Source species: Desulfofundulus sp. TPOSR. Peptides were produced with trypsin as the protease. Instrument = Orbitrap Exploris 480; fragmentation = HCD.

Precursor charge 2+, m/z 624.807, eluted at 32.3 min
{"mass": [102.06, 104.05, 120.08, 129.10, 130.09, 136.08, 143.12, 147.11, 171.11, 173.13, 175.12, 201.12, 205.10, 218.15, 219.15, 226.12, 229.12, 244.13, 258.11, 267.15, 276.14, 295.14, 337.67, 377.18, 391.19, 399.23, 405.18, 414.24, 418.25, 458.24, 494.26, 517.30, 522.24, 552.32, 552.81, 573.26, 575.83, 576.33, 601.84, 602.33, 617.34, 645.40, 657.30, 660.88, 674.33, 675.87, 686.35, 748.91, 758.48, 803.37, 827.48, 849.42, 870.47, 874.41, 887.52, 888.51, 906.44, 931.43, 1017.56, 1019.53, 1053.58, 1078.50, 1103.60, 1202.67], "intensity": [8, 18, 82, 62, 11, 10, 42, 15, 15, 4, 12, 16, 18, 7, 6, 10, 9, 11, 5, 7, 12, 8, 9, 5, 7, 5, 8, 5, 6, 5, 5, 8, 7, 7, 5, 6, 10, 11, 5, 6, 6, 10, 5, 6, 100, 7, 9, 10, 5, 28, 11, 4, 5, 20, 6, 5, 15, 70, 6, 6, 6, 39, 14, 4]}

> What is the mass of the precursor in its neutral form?
1247.599 Da, found by subtracting 1.00728 from the m/z and multiplying the difference by 2.

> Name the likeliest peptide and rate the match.
  GIFGAEPWSER	secure

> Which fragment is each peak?
* 674.33 = y(5)
* 120.08 = imm. F
* 931.43 = y(8)
* 143.12 = a(2)
* 1078.50 = y(9)
* 803.37 = y(6)
* 874.41 = y(7)
* 205.10 = internal FG
* 171.11 = b(2)
* 276.14 = internal FGA
* 175.12 = y(1)
* 337.67 = y(5)++
* 102.06 = imm. E
* 405.18 = internal FGAE
* 391.19 = y(3)
* 657.30 = y(5)-NH3
* 258.11 = internal GAE

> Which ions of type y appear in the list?
y1, y3, y5, y6, y7, y8 and y9.